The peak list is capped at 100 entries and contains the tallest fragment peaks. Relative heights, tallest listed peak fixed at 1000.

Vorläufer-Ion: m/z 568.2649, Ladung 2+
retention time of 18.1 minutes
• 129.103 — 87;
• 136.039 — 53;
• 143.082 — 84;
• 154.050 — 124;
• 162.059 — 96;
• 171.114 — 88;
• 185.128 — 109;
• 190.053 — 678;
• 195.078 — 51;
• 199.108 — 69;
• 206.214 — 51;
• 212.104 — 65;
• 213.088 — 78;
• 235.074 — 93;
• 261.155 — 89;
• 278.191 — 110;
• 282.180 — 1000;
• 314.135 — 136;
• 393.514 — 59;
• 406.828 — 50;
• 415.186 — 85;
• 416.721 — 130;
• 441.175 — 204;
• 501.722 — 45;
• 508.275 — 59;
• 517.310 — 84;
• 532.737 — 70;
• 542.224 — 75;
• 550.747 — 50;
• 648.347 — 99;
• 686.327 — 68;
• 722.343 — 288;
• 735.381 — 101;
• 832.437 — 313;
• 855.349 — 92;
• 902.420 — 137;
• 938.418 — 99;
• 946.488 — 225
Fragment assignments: {"b1": 190.053, "y6": 832.437, "y7": 946.488, "y6++": 416.721, "y5": 735.381, "y4": 648.347, "a1": 162.059, "y1": 261.155, "y3": 517.310}
Proposed peptides: {"(+42.01)-M(+15.99)NPSMKQK(+114.04)": "60%", "(+42.01)-M(+15.99)NPSMK(+114.04)QK": "40%"}
The site of the modification is ambiguous.

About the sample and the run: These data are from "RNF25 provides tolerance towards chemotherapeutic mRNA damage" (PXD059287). Biological source: Homo sapiens. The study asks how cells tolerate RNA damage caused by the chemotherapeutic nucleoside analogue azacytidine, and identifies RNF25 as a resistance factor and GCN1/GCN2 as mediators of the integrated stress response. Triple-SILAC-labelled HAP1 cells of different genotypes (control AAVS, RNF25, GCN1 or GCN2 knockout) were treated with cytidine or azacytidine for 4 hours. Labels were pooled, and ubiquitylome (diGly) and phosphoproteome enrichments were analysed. Recorded for this sample: strain: HAP1; material: cells; dose: 5 µM; time: 4 hours; extract: diGly (ubiquitin remnant) peptide enrichment. Proteins were digested with trypsin. Setup: Q Exactive Plus, HCD.